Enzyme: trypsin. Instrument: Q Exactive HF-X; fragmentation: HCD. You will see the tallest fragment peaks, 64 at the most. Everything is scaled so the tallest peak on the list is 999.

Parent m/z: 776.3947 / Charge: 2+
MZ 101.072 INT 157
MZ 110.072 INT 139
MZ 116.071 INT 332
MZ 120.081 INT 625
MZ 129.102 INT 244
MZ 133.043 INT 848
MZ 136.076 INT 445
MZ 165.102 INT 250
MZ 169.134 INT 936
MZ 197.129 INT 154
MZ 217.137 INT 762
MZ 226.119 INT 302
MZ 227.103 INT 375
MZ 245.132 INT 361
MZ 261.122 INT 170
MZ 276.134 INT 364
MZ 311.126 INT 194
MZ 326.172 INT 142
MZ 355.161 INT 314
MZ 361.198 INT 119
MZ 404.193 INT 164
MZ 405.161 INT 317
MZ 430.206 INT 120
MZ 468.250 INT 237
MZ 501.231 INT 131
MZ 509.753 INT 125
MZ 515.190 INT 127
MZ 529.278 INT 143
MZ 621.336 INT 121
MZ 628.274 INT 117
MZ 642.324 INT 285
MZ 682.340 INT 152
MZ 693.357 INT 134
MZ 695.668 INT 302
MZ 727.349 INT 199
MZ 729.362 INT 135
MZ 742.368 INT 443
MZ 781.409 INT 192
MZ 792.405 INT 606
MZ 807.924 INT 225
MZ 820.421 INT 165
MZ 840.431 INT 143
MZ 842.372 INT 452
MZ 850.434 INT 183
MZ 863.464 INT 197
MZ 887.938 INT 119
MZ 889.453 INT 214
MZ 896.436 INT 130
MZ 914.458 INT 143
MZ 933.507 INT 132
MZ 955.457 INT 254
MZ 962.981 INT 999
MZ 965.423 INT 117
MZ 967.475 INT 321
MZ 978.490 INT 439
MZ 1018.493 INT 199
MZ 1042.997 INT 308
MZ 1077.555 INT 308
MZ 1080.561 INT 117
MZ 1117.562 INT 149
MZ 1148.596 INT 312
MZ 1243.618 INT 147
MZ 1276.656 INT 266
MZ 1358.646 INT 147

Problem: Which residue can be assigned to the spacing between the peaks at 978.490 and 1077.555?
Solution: It works out to 99.065, which fits valine (V) (residue mass 99.068).

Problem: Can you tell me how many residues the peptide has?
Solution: 13 residues.

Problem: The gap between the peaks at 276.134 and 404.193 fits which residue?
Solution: Subtraction gives 128.059, which matches the residue mass of glutamine (Q) (128.059).

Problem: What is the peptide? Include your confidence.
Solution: FQQAVDAVEEFLR [99%]

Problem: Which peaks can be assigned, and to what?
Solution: 101.072 -> imm. Q, 120.081 -> imm. F, 276.134 -> b2, 404.193 -> b3, 693.357 -> y5, 863.464 -> y7, 978.490 -> y8, 1077.555 -> y9, 1148.596 -> y10, 1276.656 -> y11
Likely interfering peptide: LMC[+57.0215]PQEIVDYIADKKDVYE (3+, m/z 777.04): 245.132 -> b2, 311.126 -> y2, 405.161 -> b3, 781.409 -> y6, 896.436 -> y7, 967.475 -> y8, 1080.561 -> y9, 1243.618 -> y10, 1358.646 -> y11